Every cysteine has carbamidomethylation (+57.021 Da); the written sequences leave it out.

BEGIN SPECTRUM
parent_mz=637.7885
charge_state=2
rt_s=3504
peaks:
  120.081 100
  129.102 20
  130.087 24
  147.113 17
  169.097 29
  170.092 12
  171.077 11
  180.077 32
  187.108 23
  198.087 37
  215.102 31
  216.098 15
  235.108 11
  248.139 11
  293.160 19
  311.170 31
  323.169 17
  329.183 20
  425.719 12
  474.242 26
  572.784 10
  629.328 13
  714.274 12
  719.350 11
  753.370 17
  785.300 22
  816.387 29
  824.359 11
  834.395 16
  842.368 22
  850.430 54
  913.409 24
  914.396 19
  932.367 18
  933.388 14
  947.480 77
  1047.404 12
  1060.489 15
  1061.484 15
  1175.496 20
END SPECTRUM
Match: VDFAYSFFEK with a sodium ion in place of a proton (+21.982 Da) (unlocalised) - 0.90
Fragment ions:
imm. F 120.08
y1-18 129.10
y1-17 130.09
y1 147.11
a2 187.11
b2 215.10
y6-18 824.36
y6 842.37
y7 913.41
y9 1175.50

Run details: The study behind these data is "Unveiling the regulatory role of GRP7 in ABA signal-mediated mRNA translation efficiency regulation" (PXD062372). Sample origin: Arabidopsis thaliana. The sample: material: seedlings, 3 days old; strain: Col-0; genotype: pACTIN2::FLAG-eL18y transgenic; extract: anti-FLAG immunoprecipitate; method: in-gel digest, nanoLC-MS/MS Q Exactive. Cleaved with trypsin. Fragmentation was carried out by HCD.